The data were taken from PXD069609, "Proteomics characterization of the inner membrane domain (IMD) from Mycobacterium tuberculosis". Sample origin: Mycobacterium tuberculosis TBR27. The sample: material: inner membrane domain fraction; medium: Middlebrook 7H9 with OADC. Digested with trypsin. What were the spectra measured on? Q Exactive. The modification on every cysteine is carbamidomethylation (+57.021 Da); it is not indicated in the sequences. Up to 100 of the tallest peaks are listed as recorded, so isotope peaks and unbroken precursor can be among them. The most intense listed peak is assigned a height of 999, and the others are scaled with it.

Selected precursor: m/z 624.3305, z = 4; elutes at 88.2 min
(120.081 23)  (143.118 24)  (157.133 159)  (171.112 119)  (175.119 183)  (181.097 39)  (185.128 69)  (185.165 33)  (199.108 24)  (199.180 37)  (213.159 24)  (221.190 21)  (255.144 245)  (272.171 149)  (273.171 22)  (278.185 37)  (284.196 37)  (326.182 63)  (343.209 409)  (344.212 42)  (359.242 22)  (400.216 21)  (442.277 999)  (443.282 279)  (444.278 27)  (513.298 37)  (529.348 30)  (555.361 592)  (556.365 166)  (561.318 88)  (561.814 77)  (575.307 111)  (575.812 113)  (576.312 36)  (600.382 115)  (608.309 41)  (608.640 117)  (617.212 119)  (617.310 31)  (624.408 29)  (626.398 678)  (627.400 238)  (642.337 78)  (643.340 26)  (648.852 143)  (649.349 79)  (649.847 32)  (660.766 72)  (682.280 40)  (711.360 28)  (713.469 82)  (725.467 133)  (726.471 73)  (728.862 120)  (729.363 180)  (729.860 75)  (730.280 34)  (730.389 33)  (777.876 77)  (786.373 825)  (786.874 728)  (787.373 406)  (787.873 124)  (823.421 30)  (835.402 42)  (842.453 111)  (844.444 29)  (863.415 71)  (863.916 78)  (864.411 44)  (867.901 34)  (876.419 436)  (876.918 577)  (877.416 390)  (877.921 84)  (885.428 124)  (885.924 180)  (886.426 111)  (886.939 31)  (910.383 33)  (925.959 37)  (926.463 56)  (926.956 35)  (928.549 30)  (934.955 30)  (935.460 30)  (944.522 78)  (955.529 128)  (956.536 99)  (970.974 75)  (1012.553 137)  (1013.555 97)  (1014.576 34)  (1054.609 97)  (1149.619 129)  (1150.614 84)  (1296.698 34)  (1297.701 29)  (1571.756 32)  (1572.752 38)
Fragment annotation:
ion	m/z
y1 +R	175.119
y2 +P	272.171
y3 +A	343.209
y4 +V	442.277
y5 +L	555.361
y5²⁺	278.185
y6 +A	626.398
y7 +V	725.467
b3 +RGW	400.216
b4 +L	513.298
b5 +E	642.337
b6 +S	729.363
b7 +L	842.453
b8 +L	955.529
b9 +G	1012.553
b10 +H	1149.619
b10²⁺	575.307
b11 +F	1296.698
b11²⁺	648.852
b12²⁺ +C	728.862
b13 +D	1571.756
b13²⁺	786.373
b15²⁺ +PT	885.428
b16²⁺ +V	934.955
y2-NH3	255.144
y3-NH3	326.182
b6-H2O	711.360
b15-H2O²⁺	876.419
b15-NH3²⁺	876.918
b16-H2O²⁺	925.959
int. LG-CO	143.118
int. AL-CO	157.133
int. LG	171.112
int. PT-H2O	181.097
int. AL	185.128
int. LV-CO	185.165
int. PT	199.108
int. LV	213.159
int. LLG	284.196
imm. F	120.081
y2+i	273.171
y3+i	344.212
y4+i	443.282
y4+2i	444.278
y5+i	556.365
b10²⁺+i	575.812
b10²⁺+2i	576.312
y6+i	627.400
b5+i	643.340
b11²⁺+i	649.349
b11²⁺+2i	649.847
y7+i	726.471
b13²⁺+i	786.874
b13²⁺+2i	787.373
b13²⁺+3i	787.873
b15-NH3²⁺+i	877.416
b15-NH3²⁺+2i	877.921
b15²⁺+i	885.924
b15²⁺+2i	886.426
b15²⁺+3i	886.939
b16-H2O²⁺+i	926.463
b16-H2O²⁺+2i	926.956
b16²⁺+i	935.460
b8+i	956.536
b9+i	1013.555
b9+2i	1014.576
b10+i	1150.614
b11+i	1297.701
b13+i	1572.752
Proposed sequence: RGWLESLLGHFCDPTVALVAPR
Confidence in the match: 99%
Modified residues: only the fixed ones; Chemical formula: C113H176N32O30S; Precursor error: -0.9 ppm; Intensity explained: 86%; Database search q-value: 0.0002; From protein: Pre-mycofactocin glycosyltransferase (mftF, P9WMX1); Position in protein: 170-191; Taxon: Mycobacterium tuberculosis; Order not shown by the fragments: R1-W3, P14-T15